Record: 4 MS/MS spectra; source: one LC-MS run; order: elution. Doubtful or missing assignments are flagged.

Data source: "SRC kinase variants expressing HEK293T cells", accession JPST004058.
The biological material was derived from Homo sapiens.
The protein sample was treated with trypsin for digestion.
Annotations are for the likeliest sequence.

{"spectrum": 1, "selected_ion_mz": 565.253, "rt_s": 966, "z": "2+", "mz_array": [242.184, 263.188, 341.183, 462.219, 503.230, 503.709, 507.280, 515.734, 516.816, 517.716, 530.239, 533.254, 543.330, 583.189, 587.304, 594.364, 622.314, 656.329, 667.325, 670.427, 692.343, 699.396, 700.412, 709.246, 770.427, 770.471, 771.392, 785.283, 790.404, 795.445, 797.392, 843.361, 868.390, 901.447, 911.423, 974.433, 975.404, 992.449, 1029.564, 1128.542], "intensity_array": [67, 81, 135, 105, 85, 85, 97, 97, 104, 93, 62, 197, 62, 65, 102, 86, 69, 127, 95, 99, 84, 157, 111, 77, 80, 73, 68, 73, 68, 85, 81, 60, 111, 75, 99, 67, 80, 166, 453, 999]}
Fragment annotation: y7 = 797.392, y8 = 911.423, y6-18 = 692.343, y7-98 = 699.396, prec-64^2 = 533.254
What it could be:
1. M(+15.99)ANSS(+79.97)PVLSK [40%]
2. M(+15.99)ANSSPVLS(+79.97)K [10%]
3. M(+15.99)ANS(+79.97)SPVLSK [5%]
Localization is not certain.

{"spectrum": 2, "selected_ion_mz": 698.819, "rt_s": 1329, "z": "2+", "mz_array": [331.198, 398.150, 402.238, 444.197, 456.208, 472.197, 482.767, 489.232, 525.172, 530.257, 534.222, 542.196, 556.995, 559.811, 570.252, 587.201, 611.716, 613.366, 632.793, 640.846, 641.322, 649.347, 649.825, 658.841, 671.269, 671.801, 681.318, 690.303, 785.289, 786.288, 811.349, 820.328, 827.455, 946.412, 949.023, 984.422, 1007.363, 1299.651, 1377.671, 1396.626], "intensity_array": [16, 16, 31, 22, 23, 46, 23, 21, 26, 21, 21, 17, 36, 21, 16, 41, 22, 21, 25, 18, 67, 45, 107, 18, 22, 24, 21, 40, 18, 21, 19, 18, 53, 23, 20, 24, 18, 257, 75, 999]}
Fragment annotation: y3 = 331.198, y4 = 402.238, y8 = 827.455, y9^2 = 482.767, y11^2 = 559.811, b5-98 = 472.197, prec-98^2 = 649.825, prec-17^2 = 690.303, prec = 1396.626
What it could be:
1. (-17.03)-QS(+79.97)PGHQSPLASPK [90%]
Modifications: cyclisation to pyroglutamate on the N-terminus and phosphorylation on S2 | Order not fixed by the main ion series: Q1-S2, P3-G4, Q6-L9, S11-K13

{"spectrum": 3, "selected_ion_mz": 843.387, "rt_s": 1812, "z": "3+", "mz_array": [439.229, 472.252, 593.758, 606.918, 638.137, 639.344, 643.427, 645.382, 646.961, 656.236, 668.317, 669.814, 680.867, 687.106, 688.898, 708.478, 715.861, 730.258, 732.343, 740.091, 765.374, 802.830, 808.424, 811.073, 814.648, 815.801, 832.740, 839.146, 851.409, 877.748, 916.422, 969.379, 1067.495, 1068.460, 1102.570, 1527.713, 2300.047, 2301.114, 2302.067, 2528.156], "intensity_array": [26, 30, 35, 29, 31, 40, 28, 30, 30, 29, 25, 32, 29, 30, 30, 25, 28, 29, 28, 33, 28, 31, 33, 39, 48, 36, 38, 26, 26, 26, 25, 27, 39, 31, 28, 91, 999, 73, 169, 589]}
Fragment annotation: y13 = 1527.713, y15^2 = 851.409, y21 = 2300.047, prec = 2528.156, internal SITH = 439.229
What it could be:
1. VEPADSVESSPPSITHS(+79.97)PQNELK [50%]
2. VEPADSVESSPPS(+79.97)ITHSPQNELK [5%]
Localization is not certain.

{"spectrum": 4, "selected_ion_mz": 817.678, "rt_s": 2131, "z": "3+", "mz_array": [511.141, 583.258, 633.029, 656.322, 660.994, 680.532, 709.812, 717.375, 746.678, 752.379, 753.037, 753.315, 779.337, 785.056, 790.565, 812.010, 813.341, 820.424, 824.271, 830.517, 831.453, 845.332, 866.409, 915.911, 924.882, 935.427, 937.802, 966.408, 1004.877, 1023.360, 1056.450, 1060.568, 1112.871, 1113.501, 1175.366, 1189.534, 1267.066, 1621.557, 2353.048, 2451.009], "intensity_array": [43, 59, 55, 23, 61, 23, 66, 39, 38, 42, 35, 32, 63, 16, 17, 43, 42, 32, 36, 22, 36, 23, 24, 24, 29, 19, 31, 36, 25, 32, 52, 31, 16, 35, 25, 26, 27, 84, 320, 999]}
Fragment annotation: y5 = 717.375, y9 = 1189.534, y11^2 = 709.812, b6 = 753.315, b7 = 866.409, b13 = 1621.557, y15-98^2 = 915.911, b8-98 = 935.427, prec-17^3 = 812.010, prec = 2451.009
What it could be:
1. KNS(+79.97)ITEIS(+79.97)DNEDDLLEYHR [65%]
2. KNSIT(+79.97)EIS(+79.97)DNEDDLLEYHR [20%]
Localization is not certain.